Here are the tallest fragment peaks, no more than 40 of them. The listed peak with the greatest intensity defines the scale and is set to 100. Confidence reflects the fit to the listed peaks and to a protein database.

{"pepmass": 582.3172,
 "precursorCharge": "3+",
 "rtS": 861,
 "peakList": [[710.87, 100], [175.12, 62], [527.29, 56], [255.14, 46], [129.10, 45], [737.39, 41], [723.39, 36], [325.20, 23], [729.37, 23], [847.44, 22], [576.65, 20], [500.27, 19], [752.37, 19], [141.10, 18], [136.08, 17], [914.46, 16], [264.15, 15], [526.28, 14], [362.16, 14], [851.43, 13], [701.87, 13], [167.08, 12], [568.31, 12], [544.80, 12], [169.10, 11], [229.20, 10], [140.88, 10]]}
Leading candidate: APRPARPAAQAMPSAPR - very likely, 90%
Mass error: -1.0 ppm
Cleavages seen: 7 of 16
Species: Caulobacter vibrioides
Order taken from the database: A1-P2, P4-Q10, A11-M12, P13-S14
Marked peaks:
175.12,y1
527.29,y5
264.15,y5^2
729.37,y7
710.87,y14^2
169.10,b2
325.20,b3
701.87,b14^2
737.39,b15^2
255.14,y2-NH3
500.27,b10-NH3^2
141.10,a2

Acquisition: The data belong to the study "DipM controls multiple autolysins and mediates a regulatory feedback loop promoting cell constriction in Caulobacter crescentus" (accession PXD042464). The biological source of the sample is Caulobacter vibrioides. Sample details: strain: NA1000 derivative; material: cells; extract: anti-FLAG co-immunoprecipitation after formaldehyde crosslinking. Proteolysis was carried out with trypsin. The spectra come from Q Exactive Plus, and fragmentation was by HCD.